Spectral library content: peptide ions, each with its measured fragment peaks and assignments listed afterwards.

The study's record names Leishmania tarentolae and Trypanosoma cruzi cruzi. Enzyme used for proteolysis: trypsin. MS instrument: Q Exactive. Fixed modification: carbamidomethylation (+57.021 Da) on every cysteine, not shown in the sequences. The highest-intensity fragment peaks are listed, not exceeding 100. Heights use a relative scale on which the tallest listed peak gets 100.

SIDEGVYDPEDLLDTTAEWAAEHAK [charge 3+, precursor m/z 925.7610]
(199.109, 6) "int(PE-28)"
(201.124, 56) "b2"
(209.103, 6) "int(HA)"
(217.082, 14) "int(DT)"
(218.150, 11) "y2"
(227.103, 17) "int(PE)"
(227.175, 8) "int(LL)"
(229.119, 12) "int(ID)"
(240.135, 6)
(242.078, 4)
(245.077, 59) "int(DE)"
(255.171, 7)
(268.130, 4) "int(EGV-18)"
(279.097, 11) "int(YD)"
(284.088, 6) "int(DEG-18)"
(286.140, 8) "int(EGV)"
(298.140, 9) "b3-18"
(302.099, 100) "int(DEG)"
(314.099, 4)
(316.151, 62) "b3"
(342.130, 68) "int(DPE)"
(355.163, 9)
(355.209, 37) "y3"
(358.162, 4) "int(IDE)"
(370.199, 5)
(371.120, 15)
(373.173, 36)
(383.156, 5)
(389.132, 7)
(401.167, 36) "int(DEGV)"
(409.180, 5)
(417.199, 8) "a4"
(427.229, 12)
(435.189, 8) "int(GVYD)"
(443.179, 6)
(445.193, 12) "b4"
(452.179, 4)
(455.215, 33) "int(PEDL)"
(457.156, 24) "int(DPED)"
(466.191, 7)
(469.230, 6)
(470.189, 14)
(484.204, 33) "b5-18"
(484.256, 12) "y4"
(488.200, 9)
(499.239, 6)
(502.214, 19) "b5"
(505.191, 4) "int(YDPE)"
(537.268, 4)
(540.307, 9)
(542.247, 6)
(555.288, 43) "y5"
(556.284, 12)
(564.231, 7)
(568.300, 18) "int(PEDLL)"
(570.241, 23)
(573.289, 18) "a6"
(583.274, 22) "b6-18"
(601.286, 13) "b6"
(620.220, 10)
(626.327, 38) "y6"
(655.331, 4)
(665.310, 5) "y12(2+)"
(679.259, 7)
(683.327, 45) "int(PEDLLD)"
(733.307, 23)
(746.336, 4) "b7-18"
(784.381, 6)
(795.351, 5)
(798.357, 9)
(812.408, 46) "y7"
(835.904, 4) "y15(2+)"
(846.388, 19)
(867.407, 5)
(879.374, 5) "b8"
(889.400, 6)
(939.945, 10) "y17-18(2+)"
(941.449, 38) "y8"
(948.955, 93) "y17(2+)"
(961.427, 7)
(1006.471, 15) "y18(2+)"
(1012.486, 45) "y9"
(1085.494, 5)
(1088.000, 23) "y19(2+)"
(1113.535, 41) "y10"
(1133.474, 5)
(1166.049, 8) "y21(2+)"
(1183.511, 4)
(1214.583, 53) "y11"
(1288.083, 5) "y23(2+)"
(1311.598, 12) "y12-18"
(1329.612, 98) "y12"
(1424.680, 6) "y13-18"
(1442.694, 64) "y13"
(1555.779, 22) "y14"
(1670.802, 19) "y15"
(1679.743, 4)
(1799.841, 5) "y16"
(1896.910, 29) "y17"
(2011.934, 6) "y18"
How sure: firm

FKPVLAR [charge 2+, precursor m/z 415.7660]
(68.489, 3)
(68.493, 3)
(69.111, 1)
(70.066, 7) "imm P"
(72.954, 1)
(78.123, 1)
(84.081, 6) "imm K-17"
(84.307, 2)
(97.507, 3)
(120.081, 5) "imm F"
(126.821, 1)
(129.102, 100)
(131.569, 1)
(131.931, 1)
(136.076, 2)
(154.380, 1)
(169.134, 3) "int(PV-28)"
(175.119, 8) "y1"
(196.812, 2)
(197.128, 3) "int(PV)"
(231.149, 2)
(259.145, 2) "b2-17"
(264.152, 2)
(276.170, 7) "b2"
(278.185, 10) "y5(2+)"
(310.213, 3) "int(PVL)"
(359.240, 6) "y3"
(451.516, 2)
(458.309, 3) "y4"
(555.361, 57) "y5"
(747.609, 2)
How sure: good

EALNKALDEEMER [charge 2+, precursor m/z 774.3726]
(129.102, 23)
(132.266, 2)
(139.595, 2)
(171.410, 2)
(173.092, 9) "a2"
(175.118, 18) "y1"
(183.076, 7) "b2-18"
(201.086, 36) "b2"
(209.092, 6)
(209.521, 3)
(210.026, 3)
(226.118, 29)
(228.134, 9) "int(LN)"
(240.249, 2)
(243.145, 20) "int(NK)"
(262.150, 11)
(287.131, 3) "y2-17"
(296.161, 9) "b3-18"
(314.175, 10) "b3"
(327.168, 3)
(339.202, 7)
(356.229, 4) "int(LNK)"
(365.184, 3)
(383.189, 3)
(427.265, 4) "int(ALNK)"
(428.212, 4) "b4"
(435.201, 11) "y3"
(521.276, 6)
(539.285, 3) "b5-17"
(556.312, 4) "b5"
(560.768, 12) "y9(2+)"
(564.245, 12) "y4"
(565.754, 3)
(591.323, 3)
(600.776, 3)
(609.336, 10) "b6-18"
(610.318, 7) "b6-17"
(617.789, 15) "y10(2+)"
(627.347, 10) "b6"
(665.821, 5) "y11-17(2+)"
(674.333, 11) "y11(2+)"
(675.281, 3) "y5-18"
(693.286, 29) "y5"
(709.851, 9) "y12(2+)"
(715.335, 5)
(740.433, 4) "b7"
(756.859, 15)
(765.366, 38) "precursor-18(2+)"
(765.859, 40) "precursor-17(2+)"
(808.310, 32) "y6"
(855.456, 4) "b8"
(921.394, 60) "y7"
(992.432, 100) "y8"
(1120.530, 28) "y9"
(1121.552, 6)
(1217.558, 5) "y10-17"
(1234.570, 24) "y10"
(1347.672, 5) "y11"
How sure: firm

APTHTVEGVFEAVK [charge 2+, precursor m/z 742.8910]
(110.071, 62) "imm H"
(119.307, 3)
(120.081, 42) "imm F"
(124.589, 3)
(129.102, 54) "y1-18"
(130.086, 48) "y1-17"
(136.087, 5)
(141.102, 53) "a2"
(143.118, 7) "int(AV-28)"
(147.113, 100) "y1"
(147.124, 7)
(156.077, 8)
(157.098, 4) "int(GV)"
(164.082, 6)
(169.098, 33) "b2"
(171.114, 5) "int(AV)"
(187.590, 3)
(195.088, 9)
(201.087, 6) "int(EA)"
(208.108, 7)
(211.119, 8) "int(TH-28)"
(216.135, 25)
(221.103, 5) "int(TH-18)"
(221.869, 5)
(228.170, 7) "y2-18"
(239.114, 42) "int(TH)"
(246.181, 50) "y2"
(252.133, 10) "b3-18"
(270.144, 8) "b3"
(273.735, 3)
(277.118, 28) "int(FE)"
(317.219, 45) "y3"
(318.154, 6) "int(PTH-18)"
(336.165, 5) "int(PTH)"
(338.143, 5)
(340.160, 4) "int(THT)"
(348.154, 19) "int(FEA)"
(379.209, 19) "a4"
(389.192, 11) "b4-18"
(407.203, 26) "b4"
(419.207, 4)
(446.261, 13) "y4"
(447.219, 5)
(451.209, 4)
(480.256, 6) "y9-18(2+)"
(490.237, 9) "b5-18"
(508.254, 18) "b5"
(561.311, 4)
(575.316, 4) "y5-18"
(589.309, 14) "b6-18"
(593.331, 14) "y5"
(607.317, 13) "b6"
(633.282, 6)
(733.884, 6) "precursor-18(2+)"
(736.369, 17) "b7"
(749.422, 30) "y7"
(793.388, 8) "b8"
(874.438, 9) "b9-18"
(878.458, 32) "y8"
(892.452, 38) "b9"
(899.422, 4)
(952.449, 5)
(977.529, 36) "y9"
(1039.520, 19) "b10"
(1078.577, 62) "y10"
(1168.571, 21) "b11"
(1170.556, 5)
(1215.628, 13) "y11"
(1221.571, 10)
(1222.596, 5)
(1239.607, 33) "b12"
(1316.686, 17) "y12"
(1338.659, 11) "b13"
(1364.767, 4)
(1483.627, 5)
How sure: firm

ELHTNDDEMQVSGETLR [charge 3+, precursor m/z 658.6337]
(157.133, 7)
(164.107, 5)
(166.989, 5)
(175.119, 10) "y1"
(178.053, 25)
(179.037, 13)
(182.320, 5)
(194.244, 6)
(204.540, 5)
(210.025, 33)
(212.021, 6)
(212.040, 12)
(222.160, 6)
(260.108, 5) "int(MQ)"
(267.996, 6)
(296.527, 5)
(380.190, 8) "b3"
(389.249, 12) "y3"
(411.009, 7)
(427.004, 28)
(427.990, 21)
(442.925, 5)
(442.987, 7)
(443.966, 7)
(458.977, 7)
(477.694, 8) "b8(2+)"
(575.315, 29) "y5"
(603.002, 14)
(603.984, 30)
(621.013, 66)
(621.999, 19)
(623.964, 8)
(624.279, 6) "y11-17(2+)"
(639.023, 42)
(662.347, 100) "y6"
(759.258, 5)
(761.417, 45) "y7"
(825.345, 11) "b7"
(826.344, 12)
(872.442, 15) "y8-17"
(889.475, 18) "y8"
(895.455, 14)
(936.370, 14) "b8-18"
(954.378, 48) "b8"
(1085.422, 15) "b9"
(1214.461, 7)
(1770.963, 6)
How sure: firm